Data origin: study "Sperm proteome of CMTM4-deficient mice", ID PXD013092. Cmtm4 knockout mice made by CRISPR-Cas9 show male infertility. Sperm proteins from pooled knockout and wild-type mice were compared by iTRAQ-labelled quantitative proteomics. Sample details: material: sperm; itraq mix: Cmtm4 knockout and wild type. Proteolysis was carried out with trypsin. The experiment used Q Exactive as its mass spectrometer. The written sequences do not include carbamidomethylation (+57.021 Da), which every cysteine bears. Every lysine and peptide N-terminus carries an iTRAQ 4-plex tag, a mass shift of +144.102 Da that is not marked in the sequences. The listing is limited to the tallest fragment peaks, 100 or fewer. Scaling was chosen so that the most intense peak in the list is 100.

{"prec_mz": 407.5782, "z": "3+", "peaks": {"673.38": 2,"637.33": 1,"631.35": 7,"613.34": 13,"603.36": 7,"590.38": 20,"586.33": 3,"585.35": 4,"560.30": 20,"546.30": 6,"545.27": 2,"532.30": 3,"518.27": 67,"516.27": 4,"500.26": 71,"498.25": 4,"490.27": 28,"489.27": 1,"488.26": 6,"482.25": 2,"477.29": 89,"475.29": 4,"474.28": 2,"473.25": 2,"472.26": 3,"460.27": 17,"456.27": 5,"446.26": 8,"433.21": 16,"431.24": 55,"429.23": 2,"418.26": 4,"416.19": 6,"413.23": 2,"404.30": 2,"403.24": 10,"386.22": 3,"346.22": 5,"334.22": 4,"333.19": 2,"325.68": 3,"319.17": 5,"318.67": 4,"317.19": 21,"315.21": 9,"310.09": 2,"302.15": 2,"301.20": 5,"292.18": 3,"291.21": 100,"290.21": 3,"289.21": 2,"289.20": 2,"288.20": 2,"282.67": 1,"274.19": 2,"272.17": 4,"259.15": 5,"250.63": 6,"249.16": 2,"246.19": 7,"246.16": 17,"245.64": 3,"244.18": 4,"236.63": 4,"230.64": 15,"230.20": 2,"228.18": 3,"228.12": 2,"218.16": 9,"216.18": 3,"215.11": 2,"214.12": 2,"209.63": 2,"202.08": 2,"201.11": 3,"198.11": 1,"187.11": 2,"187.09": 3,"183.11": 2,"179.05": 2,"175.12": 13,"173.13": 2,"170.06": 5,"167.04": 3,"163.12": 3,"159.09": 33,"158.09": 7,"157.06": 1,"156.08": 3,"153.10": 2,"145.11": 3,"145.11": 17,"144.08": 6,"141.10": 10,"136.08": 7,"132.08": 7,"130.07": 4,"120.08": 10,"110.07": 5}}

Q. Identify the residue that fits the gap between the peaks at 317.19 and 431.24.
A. The two peaks differ by 114.05; this matches asparagine (N), residue mass 114.04.

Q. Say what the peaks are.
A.
291.21  y1
477.29  y2
590.38  y3
246.16  b1
317.19  b2
431.24  b3
518.27  b4
631.35  b5
274.19  y1-17
460.27  y2-17
230.64  y2-17^2
413.23  b3-18
500.26  b4-18
613.34  b5-18
218.16  a1
289.20  a2
403.24  a3
490.27  a4
603.36  a5
202.08  NS internal
159.09  Imm-W
145.11  cleaved tag

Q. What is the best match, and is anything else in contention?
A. TANSLLWK
Posterior probability: 99%

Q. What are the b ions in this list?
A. b1, b2, b3, b4 and b5.

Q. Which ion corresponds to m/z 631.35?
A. The signal at m/z 631.35 is annotated b5: the first 5 residues (TANSL), charge 1+.